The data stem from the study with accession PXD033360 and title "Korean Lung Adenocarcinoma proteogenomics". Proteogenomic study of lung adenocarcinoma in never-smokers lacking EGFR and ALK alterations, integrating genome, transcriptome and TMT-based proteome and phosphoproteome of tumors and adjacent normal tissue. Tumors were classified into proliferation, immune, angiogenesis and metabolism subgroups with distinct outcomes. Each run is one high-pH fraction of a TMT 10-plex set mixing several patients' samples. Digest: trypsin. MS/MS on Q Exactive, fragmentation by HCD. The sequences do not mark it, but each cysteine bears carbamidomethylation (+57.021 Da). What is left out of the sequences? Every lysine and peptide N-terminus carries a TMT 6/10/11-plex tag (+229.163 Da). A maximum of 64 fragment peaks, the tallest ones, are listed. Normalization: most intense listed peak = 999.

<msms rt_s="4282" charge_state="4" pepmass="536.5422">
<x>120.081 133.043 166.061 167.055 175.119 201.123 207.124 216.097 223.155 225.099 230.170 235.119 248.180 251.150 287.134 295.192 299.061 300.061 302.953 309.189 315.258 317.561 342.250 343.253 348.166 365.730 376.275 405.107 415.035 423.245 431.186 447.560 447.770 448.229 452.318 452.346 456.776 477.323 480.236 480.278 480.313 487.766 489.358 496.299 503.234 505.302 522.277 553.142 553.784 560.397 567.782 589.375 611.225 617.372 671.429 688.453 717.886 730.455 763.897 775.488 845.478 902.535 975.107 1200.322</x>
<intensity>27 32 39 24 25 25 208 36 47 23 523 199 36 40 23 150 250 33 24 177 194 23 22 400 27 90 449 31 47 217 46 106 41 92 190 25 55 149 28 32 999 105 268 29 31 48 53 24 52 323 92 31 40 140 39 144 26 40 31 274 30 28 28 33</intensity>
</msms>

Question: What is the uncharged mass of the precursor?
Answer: Subtract 1.00728 from the m/z and multiply the result by 4: 2142.140 Da.

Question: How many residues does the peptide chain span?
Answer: Length: 14 residues.

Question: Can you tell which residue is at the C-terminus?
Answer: Lysine, written K.

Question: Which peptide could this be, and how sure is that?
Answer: IHHLDECPHSQALK
Certainty: confident

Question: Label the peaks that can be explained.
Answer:
C(cam) immonium 133.043
int. PH-CO 207.124
int. SQ 216.097
int. HL-CO 223.155
int. HS 225.099
whole tag 230.170
int. PH 235.119
int. HL 251.150
int. SQA 287.134
b3 2+ 309.189
a1 315.258
b1 343.253
b4 2+ 365.730
y1 376.275
int. DEC 405.107
b5 2+ 423.245
y6-H2O 2+ 447.770
a2 452.318
y6 2+ 456.776
b2 480.313
b6 2+ 487.766
y2 489.358
y7-H2O 2+ 496.299
int. HHLD 503.234
y7 2+ 505.302
y3 560.397
b7 2+ 567.782
a3 589.375
b3 617.372
y4-NH3 671.429
y4 688.453
b4 730.455
y11 2+ 763.897
y5 775.488
b5 845.478

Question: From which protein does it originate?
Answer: Anterior gradient protein 2 homolog (AGR2, O95994), residues 75 to 88.

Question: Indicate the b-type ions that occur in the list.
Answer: b1, b2, b3, b4, b5, b6 and b7.

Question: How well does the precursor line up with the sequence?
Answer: Since the calculated m/z is 536.5425, the error works out to -0.6 ppm.

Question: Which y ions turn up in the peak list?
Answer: y1, y2, y3, y4, y5, y6, y7 and y11.